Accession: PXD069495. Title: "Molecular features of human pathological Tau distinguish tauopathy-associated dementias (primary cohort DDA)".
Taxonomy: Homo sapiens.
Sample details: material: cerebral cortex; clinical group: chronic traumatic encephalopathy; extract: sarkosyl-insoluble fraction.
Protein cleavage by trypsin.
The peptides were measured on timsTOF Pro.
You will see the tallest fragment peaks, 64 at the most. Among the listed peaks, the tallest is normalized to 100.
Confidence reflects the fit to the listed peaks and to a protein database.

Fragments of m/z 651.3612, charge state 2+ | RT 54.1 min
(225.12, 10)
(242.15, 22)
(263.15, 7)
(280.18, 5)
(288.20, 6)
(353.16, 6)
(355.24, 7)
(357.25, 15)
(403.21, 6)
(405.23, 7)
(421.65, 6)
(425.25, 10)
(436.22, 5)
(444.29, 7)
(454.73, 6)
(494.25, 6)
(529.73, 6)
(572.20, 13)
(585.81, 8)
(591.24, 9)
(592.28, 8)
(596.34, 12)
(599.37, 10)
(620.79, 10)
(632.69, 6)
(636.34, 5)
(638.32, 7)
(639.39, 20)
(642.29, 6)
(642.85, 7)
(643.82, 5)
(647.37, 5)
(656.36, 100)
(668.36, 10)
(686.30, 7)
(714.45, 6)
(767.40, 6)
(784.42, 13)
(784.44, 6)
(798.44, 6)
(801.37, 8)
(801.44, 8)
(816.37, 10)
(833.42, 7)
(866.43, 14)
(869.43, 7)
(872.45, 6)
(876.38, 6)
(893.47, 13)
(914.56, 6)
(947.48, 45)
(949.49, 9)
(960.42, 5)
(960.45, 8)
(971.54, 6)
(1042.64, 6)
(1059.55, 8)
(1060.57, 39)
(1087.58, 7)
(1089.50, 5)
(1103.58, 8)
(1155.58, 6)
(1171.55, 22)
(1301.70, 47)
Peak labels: 357.25 -> y3 +PLK, 444.29 -> y4 +S, 656.36 -> y6 +PD, 784.42 -> y7 +Q, 947.48 -> y8 +Y, 1060.57 -> y9 +I, 242.15 -> b2 +LQ, 355.24 -> b3 +I, 767.40 -> y7-17, 585.81 -> y10-18^2+, 225.12 -> b2-17, 642.85 -> p-17^2+
Interpretation: LQIYQPDSPLK
Match confidence: 0.99
Modifications: none; Formula: C60H96N14O18; Explained intensity: 38%; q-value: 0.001; Measured neutral mass: 1300.708 Da